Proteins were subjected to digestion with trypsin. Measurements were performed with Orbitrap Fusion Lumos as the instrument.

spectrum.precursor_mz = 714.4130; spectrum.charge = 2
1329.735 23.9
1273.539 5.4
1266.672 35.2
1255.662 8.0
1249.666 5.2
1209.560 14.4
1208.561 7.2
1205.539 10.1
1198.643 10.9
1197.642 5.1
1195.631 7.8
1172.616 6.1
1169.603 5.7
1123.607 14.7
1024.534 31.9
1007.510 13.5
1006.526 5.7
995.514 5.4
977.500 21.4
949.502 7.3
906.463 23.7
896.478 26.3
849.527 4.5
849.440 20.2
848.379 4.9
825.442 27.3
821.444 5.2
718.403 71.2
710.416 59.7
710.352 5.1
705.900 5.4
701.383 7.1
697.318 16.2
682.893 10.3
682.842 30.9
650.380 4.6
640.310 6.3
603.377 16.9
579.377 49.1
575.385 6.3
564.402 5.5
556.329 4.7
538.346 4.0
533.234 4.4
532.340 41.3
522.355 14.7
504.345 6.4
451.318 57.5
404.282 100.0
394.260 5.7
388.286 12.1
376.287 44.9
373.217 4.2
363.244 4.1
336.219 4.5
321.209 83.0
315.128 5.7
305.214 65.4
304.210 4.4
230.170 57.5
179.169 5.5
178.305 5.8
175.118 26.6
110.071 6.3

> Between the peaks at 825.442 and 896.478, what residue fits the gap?
Observed difference: 71.036. Matching residue: alanine (A). Residue mass: 71.037.

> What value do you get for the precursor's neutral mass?
The calculation (m/z − 1.00728) × 2 returns 1426.811 Da.

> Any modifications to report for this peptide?
Yes, the peptide carries a TMTpro tag on the N-terminus, deamidation on N4 and a TMTpro tag on K8.

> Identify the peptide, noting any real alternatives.
[TMTpro]-VQAN[Deamidated]MGAK[TMTpro] - 99%

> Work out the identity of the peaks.
404.282  b1
718.403  b4
305.214  intact tag
710.416  y4
451.318  y1
579.377  y3
376.287  a1
532.340  b2
1024.534  y7
825.442  y5
896.478  y6
906.463  b6
977.500  b7
849.440  b5
603.377  b3
522.355  y2
1007.510  y7-NH3
949.502  a7
504.345  a2
575.385  a3
315.128  int QAN[Deamidated]
705.900  precursor-NH3^2
821.444  a5

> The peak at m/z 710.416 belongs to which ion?
The m/z 710.416 peak is y4, meaning the last 4 residues (MGAK), charge 1+.